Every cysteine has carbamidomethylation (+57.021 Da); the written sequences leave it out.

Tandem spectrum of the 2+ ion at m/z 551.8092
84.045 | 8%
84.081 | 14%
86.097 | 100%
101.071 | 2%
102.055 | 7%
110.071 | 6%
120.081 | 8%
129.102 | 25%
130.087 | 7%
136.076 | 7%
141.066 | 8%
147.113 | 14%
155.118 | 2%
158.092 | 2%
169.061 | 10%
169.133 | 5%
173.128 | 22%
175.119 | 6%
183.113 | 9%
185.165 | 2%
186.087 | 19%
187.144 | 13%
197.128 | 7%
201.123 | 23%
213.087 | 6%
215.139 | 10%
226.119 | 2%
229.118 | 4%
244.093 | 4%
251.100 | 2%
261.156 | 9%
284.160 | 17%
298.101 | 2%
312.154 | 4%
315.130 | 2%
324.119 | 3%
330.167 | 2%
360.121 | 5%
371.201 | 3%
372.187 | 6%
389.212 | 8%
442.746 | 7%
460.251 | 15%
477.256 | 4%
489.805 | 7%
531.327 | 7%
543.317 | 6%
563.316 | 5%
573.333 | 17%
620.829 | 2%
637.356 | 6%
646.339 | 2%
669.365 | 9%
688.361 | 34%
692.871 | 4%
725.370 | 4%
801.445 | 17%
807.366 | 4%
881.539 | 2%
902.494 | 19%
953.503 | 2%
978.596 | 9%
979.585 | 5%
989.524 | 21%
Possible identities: {"ISTLDLAQNK": 0.99}
PTMs: none; Formula: C47H83N13O17; Precursor error: +0.8 ppm; Intensity explained: 70%; Cleavages seen: 9 of 9; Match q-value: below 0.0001; Organism: Nasonia vitripennis
Interpreted peaks:
84.045 | 8% (Q-NH3 immonium)
84.081 | 14% (K-NH3 immonium)
86.097 | 100% (L/I immonium)
101.071 | 2% (Q immonium)
102.055 | 7% (none)
110.071 | 6% (none)
120.081 | 8% (none)
129.102 | 25% (y1-H2O)
130.087 | 7% (y1-NH3)
136.076 | 7% (none)
141.066 | 8% (none)
147.113 | 14% (y1)
155.118 | 2% (none)
158.092 | 2% (none)
169.061 | 10% (none)
169.133 | 5% (none)
173.128 | 22% (a2)
175.119 | 6% (none)
183.113 | 9% (b2-H2O)
185.165 | 2% (none)
186.087 | 19% (none)
187.144 | 13% (internal TL-CO)
197.128 | 7% (internal TL-H2O)
201.123 | 23% (b2)
213.087 | 6% (none)
215.139 | 10% (internal TL)
226.119 | 2% (none)
229.118 | 4% (internal LD)
244.093 | 4% (none)
251.100 | 2% (none)
261.156 | 9% (y2)
284.160 | 17% (b3-H2O)
298.101 | 2% (none)
312.154 | 4% (internal TLD-H2O)
315.130 | 2% (none)
324.119 | 3% (none)
330.167 | 2% (internal TLD)
360.121 | 5% (none)
371.201 | 3% (y3-H2O)
372.187 | 6% (y3-NH3)
389.212 | 8% (y3)
442.746 | 7% (y8-H2O^2+)
460.251 | 15% (y4)
477.256 | 4% (none)
489.805 | 7% (none)
531.327 | 7% (none)
543.317 | 6% (none)
563.316 | 5% (none)
573.333 | 17% (y5)
620.829 | 2% (none)
637.356 | 6% (none)
646.339 | 2% (none)
669.365 | 9% (none)
688.361 | 34% (y6)
692.871 | 4% (none)
725.370 | 4% (none)
801.445 | 17% (y7)
807.366 | 4% (none)
881.539 | 2% (none)
902.494 | 19% (y8)
953.503 | 2% (none)
978.596 | 9% (none)
979.585 | 5% (none)
989.524 | 21% (y9)

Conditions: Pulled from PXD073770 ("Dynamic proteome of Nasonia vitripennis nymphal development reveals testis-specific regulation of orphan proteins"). The sample derives from Nasonia vitripennis. Proteins were proteolysed with trypsin. Spectra from Q Exactive HF.